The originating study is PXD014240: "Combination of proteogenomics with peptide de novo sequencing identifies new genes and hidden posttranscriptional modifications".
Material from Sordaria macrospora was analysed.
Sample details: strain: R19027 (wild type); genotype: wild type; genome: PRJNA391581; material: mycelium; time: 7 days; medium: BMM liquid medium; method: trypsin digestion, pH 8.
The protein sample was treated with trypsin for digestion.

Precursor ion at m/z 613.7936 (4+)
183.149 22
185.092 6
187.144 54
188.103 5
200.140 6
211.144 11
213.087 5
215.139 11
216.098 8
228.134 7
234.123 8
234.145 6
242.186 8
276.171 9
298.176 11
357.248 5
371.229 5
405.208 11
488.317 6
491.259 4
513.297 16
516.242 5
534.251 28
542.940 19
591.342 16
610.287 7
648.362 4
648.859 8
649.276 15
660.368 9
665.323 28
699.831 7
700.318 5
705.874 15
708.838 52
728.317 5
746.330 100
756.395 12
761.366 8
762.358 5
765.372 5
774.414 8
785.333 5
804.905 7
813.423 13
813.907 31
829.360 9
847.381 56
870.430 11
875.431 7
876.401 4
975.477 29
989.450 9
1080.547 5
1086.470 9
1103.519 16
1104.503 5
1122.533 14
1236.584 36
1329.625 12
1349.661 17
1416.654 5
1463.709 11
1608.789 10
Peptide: LKETSSDNNNLNFKTPDEGNSK
ID confidence: 0.99
Chemical formula: C101H162N30O41; Calculated monoisotopic mass: 2451.1514 Da; Precursor error: -2.5 ppm; Share of listed intensity explained: 47%; Backbone bonds with an ion: 14 of 21; Protein's organism: Sordaria macrospora; Neutral mass: 2451.145 Da
Assignments:
internal PD-CO	185.092
internal NL-CO	200.140
internal PD	213.087
internal NL	228.134
y2+	234.145
b2+	242.186
internal FK	276.171
b3+	371.229
y4+	405.208
internal NFKT	491.259
y5-H2O+	516.242
y5+	534.251
y11-NH3++	610.287
y6+	649.276
y7-H2O+	728.317
y7+	746.330
b7+	761.366
y8-H2O+	829.360
y8+	847.381
y9+	975.477
b9+	989.450
b10-NH3+	1086.470
y10+	1122.533
y11+	1236.584
y12+	1349.661
y13+	1463.709